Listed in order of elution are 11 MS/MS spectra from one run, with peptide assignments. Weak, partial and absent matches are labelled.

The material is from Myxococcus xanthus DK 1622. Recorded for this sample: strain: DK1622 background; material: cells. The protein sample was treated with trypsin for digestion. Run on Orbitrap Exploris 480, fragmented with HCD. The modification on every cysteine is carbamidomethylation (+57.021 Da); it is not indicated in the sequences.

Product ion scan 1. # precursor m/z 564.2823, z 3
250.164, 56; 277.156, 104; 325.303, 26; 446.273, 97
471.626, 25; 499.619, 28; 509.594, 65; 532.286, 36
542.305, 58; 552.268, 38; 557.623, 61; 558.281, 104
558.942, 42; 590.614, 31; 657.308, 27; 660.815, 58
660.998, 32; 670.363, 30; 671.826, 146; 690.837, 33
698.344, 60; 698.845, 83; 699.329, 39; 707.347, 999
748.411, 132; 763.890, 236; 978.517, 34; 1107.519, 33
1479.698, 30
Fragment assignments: [(446.273, "y4"), (670.363, "y6"), (671.826, "y13 2+"), (707.347, "y14 2+"), (763.890, "y15 2+"), (509.594, "y15 3+"), (277.156, "b2"), (1107.519, "b11"), (698.344, "y14-H2O 2+"), (558.281, "precursor-NH3 3+"), (698.845, "y14-H2O 2+ 13C")]
Matches:
* YLAGERDGASSHSLAR at M+1: 0.90
Explained intensity: 71%
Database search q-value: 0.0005
Taxon: Myxococcus xanthus

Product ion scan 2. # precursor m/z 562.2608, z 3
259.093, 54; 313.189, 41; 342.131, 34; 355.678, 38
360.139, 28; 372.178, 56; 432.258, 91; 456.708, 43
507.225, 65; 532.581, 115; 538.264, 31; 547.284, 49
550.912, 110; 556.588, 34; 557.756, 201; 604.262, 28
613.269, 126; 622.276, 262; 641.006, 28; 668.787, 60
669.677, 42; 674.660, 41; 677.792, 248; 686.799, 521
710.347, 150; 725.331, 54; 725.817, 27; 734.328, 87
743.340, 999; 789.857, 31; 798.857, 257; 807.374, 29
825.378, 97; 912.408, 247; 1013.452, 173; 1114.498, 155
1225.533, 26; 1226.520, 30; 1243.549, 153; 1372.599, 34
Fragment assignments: none made
Matches: no peptide assigned

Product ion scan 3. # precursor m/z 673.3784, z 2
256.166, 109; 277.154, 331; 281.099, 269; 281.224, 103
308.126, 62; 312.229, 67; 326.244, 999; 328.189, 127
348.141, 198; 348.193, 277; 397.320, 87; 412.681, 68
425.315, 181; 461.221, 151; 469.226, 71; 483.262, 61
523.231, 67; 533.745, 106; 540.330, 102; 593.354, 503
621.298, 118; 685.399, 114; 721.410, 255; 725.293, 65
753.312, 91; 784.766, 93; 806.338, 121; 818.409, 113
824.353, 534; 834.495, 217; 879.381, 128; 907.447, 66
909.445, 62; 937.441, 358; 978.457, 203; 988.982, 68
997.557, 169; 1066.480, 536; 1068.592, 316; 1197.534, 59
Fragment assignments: [(593.354, "y5"), (721.410, "y6"), (834.495, "y7"), (997.557, "y8"), (1068.592, "y9"), (277.154, "b2"), (348.193, "b3")]
Matches:
* LYAYLQPHLAR at M+1: 0.99
Explained intensity: 27%
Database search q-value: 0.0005
Taxon: Myxococcus xanthus

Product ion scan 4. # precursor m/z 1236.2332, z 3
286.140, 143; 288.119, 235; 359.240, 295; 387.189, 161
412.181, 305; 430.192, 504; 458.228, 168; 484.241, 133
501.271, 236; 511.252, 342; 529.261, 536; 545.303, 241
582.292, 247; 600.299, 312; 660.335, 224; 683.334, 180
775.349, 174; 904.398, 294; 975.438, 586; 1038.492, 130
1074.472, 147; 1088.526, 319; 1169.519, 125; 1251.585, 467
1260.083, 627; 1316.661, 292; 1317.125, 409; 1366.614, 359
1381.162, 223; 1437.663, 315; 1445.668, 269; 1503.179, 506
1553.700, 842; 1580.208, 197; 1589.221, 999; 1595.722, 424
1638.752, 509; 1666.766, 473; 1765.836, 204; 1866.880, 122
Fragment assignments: [(359.240, "y3"), (545.303, "y5"), (660.335, "y6"), (775.349, "y7"), (904.398, "y8"), (975.438, "y9"), (1088.526, "y10"), (1251.585, "y11"), (1366.614, "y12"), (1437.663, "y13"), (1595.722, "y15"), (1666.766, "y16"), (1765.836, "y17"), (1866.880, "y18"), (1260.083, "y25 2+"), (1381.162, "y27 2+"), (1445.668, "y28 2+"), (1503.179, "y29 2+"), (1553.700, "y30 2+"), (1589.221, "y31 2+"), (1638.752, "y32 2+"), (430.192, "b5"), (529.261, "b6"), (600.299, "b7"), (1074.472, "b11"), (1580.208, "y31-H2O 2+"), (412.181, "b5-H2O"), (511.252, "b6-H2O"), (582.292, "b7-H2O"), (683.334, "b8-H2O"), (1169.519, "b12-H2O"), (501.271, "a6"), (286.140, "int GEV"), (288.119, "int TGE"), (387.189, "int TGEV")]
Matches:
* AATGEVATDEELGGAQMHATVAGTADYLAEDDADAIR at M+1: 0.99
Explained intensity: 91%
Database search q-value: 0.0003
Taxon: Myxococcus xanthus

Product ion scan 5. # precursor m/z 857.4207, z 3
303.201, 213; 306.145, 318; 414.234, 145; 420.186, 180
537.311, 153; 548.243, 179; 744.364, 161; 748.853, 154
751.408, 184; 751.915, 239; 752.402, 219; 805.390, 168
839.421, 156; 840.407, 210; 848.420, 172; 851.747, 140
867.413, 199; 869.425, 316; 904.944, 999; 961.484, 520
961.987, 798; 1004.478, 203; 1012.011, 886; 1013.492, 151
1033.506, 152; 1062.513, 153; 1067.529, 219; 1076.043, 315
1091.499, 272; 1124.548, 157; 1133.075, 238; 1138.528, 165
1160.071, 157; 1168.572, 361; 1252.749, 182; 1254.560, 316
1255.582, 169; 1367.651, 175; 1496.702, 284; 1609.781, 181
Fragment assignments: [(303.201, "y3"), (867.413, "y8"), (1004.478, "y9"), (1091.499, "y10"), (1254.560, "y11"), (1367.651, "y12"), (1496.702, "y13"), (748.853, "y13 2+"), (1609.781, "y14"), (805.390, "y14 2+"), (869.425, "y15 2+"), (904.944, "y16 2+"), (1012.011, "y18 2+"), (1076.043, "y19 2+"), (1133.075, "y20 2+"), (1168.572, "y21 2+"), (306.145, "b3"), (420.186, "b4"), (548.243, "b5"), (961.484, "b9"), (414.234, "y4-H2O"), (1067.529, "y19-NH3 2+"), (1124.548, "y20-NH3 2+"), (1160.071, "y21-NH3 2+"), (744.364, "b7-H2O"), (851.747, "precursor-NH3 3+")]
Matches:
* SFANQTIAQIELYSHSANYEVGK: 0.99
Explained intensity: 71%
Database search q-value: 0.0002
Taxon: Myxococcus xanthus
Cleavage: one end was not made by the enzyme

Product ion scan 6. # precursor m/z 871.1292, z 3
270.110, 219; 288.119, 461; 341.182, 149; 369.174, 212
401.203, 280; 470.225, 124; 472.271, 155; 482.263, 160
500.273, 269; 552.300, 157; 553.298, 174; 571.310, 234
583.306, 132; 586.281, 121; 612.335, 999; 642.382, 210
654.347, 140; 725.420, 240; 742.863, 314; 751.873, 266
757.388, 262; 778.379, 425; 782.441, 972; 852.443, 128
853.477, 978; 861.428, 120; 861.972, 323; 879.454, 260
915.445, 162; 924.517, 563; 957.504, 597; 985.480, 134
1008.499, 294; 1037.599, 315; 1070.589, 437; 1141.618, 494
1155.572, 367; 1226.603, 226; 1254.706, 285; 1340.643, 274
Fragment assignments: [(612.335, "y6"), (725.420, "y7"), (782.441, "y8"), (853.477, "y9"), (924.517, "y10"), (1037.599, "y11"), (401.203, "b4"), (500.273, "b5"), (571.310, "b6"), (915.445, "b10"), (482.263, "b5-H2O"), (553.298, "b6-H2O"), (270.110, "int PGD"), (288.119, "int TAD"), (369.174, "int PGDV")]
Matches:
* LTADVAADGTSATLNTALAAGLPGDVPK at M+1: 0.90
Explained intensity: 49%
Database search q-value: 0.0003
Taxon: Myxococcus xanthus

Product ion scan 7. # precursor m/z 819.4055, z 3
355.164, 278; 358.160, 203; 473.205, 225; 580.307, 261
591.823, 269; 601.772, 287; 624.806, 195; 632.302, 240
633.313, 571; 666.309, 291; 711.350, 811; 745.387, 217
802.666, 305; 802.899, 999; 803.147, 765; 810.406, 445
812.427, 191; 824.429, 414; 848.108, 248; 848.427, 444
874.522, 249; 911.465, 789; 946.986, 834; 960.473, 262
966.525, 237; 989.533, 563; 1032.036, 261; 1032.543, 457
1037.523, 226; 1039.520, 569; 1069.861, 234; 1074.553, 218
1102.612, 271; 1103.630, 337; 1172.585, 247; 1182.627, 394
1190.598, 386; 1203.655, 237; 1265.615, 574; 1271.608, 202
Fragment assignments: [(580.307, "y4"), (711.350, "y5"), (824.429, "y6"), (911.465, "y7"), (1039.520, "y8"), (1265.615, "y10"), (633.313, "y10 2+"), (1190.598, "b10"), (624.806, "y10-NH3 2+"), (473.205, "b4-H2O"), (1172.585, "b10-H2O")]
Matches:
* ETLM[+15.9949]LDKLETPEQSIMEIYR at M+1: 0.90
Explained intensity: 33%
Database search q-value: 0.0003
Taxon: Myxococcus xanthus

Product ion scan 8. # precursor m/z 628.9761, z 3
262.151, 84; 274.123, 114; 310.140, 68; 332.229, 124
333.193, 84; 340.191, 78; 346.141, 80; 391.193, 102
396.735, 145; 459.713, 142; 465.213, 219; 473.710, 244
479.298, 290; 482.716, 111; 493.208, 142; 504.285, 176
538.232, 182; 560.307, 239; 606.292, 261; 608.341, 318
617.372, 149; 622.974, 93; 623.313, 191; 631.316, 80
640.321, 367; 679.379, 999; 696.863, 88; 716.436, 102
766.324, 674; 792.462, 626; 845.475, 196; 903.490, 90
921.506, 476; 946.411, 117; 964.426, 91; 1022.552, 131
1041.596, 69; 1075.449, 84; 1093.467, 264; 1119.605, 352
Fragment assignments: [(332.229, "y3"), (479.298, "y4"), (608.341, "y5"), (679.379, "y6"), (340.191, "y6 2+"), (792.462, "y7"), (396.735, "y7 2+"), (921.506, "y8"), (1022.552, "y9"), (1119.605, "y10"), (560.307, "y10 2+"), (640.321, "y11 2+"), (696.863, "y12 2+"), (346.141, "b3"), (493.208, "b4"), (606.292, "b5"), (766.324, "b6"), (964.426, "b8"), (1093.467, "b9"), (903.490, "y8-H2O"), (631.316, "y11-H2O 2+"), (946.411, "b8-H2O"), (1075.449, "b9-H2O"), (465.213, "a4"), (622.974, "precursor-H2O 3+"), (274.123, "int IC"), (333.193, "int FGK"), (623.313, "precursor-H2O 3+ 13C")]
Matches:
* DFT[-18.0106]FICPTEIAEFGKK: 0.55
* D[-18.0106]FTFICPTEIAEFGKK: 0.30
* none of these: 0.15
Taxon: Myxococcus xanthus

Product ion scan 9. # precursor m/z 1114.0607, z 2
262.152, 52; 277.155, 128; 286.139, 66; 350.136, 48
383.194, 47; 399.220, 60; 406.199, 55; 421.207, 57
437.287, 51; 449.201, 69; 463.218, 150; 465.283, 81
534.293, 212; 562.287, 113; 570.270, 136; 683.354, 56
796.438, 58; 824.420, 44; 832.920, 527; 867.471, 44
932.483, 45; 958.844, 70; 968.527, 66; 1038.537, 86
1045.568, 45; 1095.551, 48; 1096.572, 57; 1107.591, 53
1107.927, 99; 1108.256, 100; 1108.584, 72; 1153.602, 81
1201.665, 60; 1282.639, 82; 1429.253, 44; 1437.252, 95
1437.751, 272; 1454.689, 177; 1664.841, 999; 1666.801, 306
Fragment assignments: [(570.270, "y4"), (683.354, "y5"), (796.438, "y6"), (867.471, "y7"), (968.527, "y8"), (1096.572, "y9"), (1153.602, "y10"), (1282.639, "y11"), (1454.689, "y13"), (1664.841, "y15"), (832.920, "y15 2+"), (277.155, "b2"), (406.199, "b3"), (463.218, "b4"), (562.287, "b5"), (534.293, "a5"), (286.139, "int EGV"), (350.136, "int YEG"), (383.194, "int EGVP"), (449.201, "int YEGV")]
Matches:
* LYEGVPLGDEGQTALITYMR at M+1: 0.99
Explained intensity: 65%
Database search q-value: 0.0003
Taxon: Myxococcus xanthus

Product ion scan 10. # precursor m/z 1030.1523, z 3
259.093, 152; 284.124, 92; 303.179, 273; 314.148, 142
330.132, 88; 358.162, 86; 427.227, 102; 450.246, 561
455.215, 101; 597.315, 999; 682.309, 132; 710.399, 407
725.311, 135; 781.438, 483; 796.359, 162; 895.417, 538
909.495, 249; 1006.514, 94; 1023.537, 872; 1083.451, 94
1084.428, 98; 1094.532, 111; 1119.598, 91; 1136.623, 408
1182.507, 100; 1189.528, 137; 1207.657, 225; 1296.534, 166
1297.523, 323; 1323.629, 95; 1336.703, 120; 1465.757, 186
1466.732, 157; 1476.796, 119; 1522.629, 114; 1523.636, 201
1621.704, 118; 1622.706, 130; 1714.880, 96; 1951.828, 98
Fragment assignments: [(303.179, "y2"), (450.246, "y3"), (597.315, "y4"), (710.399, "y5"), (781.438, "y6"), (909.495, "y7"), (1023.537, "y8"), (1136.623, "y9"), (1207.657, "y10"), (1336.703, "y11"), (1465.757, "y12"), (725.311, "b8"), (895.417, "b10"), (1296.534, "b14"), (1522.629, "b16"), (1621.704, "b17"), (1006.514, "y8-NH3"), (1119.598, "y9-NH3"), (259.093, "int EE"), (284.124, "int APD"), (314.148, "int NQA"), (330.132, "int EEA"), (358.162, "int EVE"), (427.227, "int AINQ"), (455.215, "int PEVE"), (1523.636, "b16 13C"), (1622.706, "b17 13C")]
Matches:
* AAAPDPSDAVNGDDPEVEEAINQALFFQR at M+2: 0.98
Explained intensity: 81%
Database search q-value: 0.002
Taxon: Myxococcus xanthus

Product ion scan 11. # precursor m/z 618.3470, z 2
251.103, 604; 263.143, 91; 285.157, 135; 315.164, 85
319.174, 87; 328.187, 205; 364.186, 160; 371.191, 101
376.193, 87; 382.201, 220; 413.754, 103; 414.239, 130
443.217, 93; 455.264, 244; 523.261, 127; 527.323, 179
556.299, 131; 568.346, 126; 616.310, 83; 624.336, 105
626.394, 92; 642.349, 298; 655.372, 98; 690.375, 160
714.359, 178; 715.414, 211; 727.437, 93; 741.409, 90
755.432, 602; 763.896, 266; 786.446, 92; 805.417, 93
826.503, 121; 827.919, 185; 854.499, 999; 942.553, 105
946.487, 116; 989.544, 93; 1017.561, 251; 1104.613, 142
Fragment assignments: [(382.201, "y3"), (315.164, "b3"), (414.239, "b4"), (527.323, "b5"), (642.349, "b6"), (755.432, "b7"), (854.499, "b8"), (1017.561, "b9"), (1104.613, "b10"), (364.186, "y3-H2O"), (624.336, "b6-H2O"), (727.437, "a7"), (826.503, "a8"), (251.103, "int YS"), (328.187, "int DVL"), (443.217, "int DVLD")]
Matches:
* AKDVLDLVYSL: 0.99
Explained intensity: 58%
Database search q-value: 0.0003
Taxon: Myxococcus xanthus
Cleavage: one end was not made by the enzyme